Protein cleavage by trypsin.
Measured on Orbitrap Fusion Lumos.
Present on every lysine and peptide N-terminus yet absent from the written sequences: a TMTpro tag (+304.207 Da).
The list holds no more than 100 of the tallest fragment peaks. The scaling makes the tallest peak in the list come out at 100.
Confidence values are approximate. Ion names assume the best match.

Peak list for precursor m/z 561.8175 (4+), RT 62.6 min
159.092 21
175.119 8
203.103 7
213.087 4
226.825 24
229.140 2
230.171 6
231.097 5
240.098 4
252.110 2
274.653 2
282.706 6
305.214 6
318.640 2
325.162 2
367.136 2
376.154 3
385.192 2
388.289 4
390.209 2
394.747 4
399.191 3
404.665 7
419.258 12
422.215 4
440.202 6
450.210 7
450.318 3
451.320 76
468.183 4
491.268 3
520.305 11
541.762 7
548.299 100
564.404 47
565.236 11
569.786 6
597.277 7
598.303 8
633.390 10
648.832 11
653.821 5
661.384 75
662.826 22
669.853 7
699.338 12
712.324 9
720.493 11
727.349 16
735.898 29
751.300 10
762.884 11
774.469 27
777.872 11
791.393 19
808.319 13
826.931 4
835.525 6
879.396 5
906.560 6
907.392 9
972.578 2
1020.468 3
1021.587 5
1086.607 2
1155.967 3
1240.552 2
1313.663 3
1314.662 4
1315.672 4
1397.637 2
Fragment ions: y1 = 451.32 | y2 = 564.40 | y2++ = 282.71 | y4 = 720.49 | y5 = 835.53 | y6 = 906.56 | y7 = 1021.59 | y12++ = 735.90 | b1 = 419.26 | b2 = 548.30 | b3 = 661.38 | b4 = 774.47 | b6 = 972.58 | b8 = 1086.61 | b10++ = 669.85 | b12++ = 762.88 | b13++ = 791.39 | a2 = 520.31 | a3 = 633.39 | GGH internal = 252.11 | GGHD internal = 367.14 | PTGGH internal = 450.21 | PTGGHD internal = 565.24 | cleaved tag = 305.21
Best candidate: NEIIPTGGHDADGVLK (prob. 99%)
Modified residues: only the fixed ones | Calculated mass: 2243.2407 Da | Mass error: +0.1 ppm | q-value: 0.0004 | Measured neutral mass: 2243.241 Da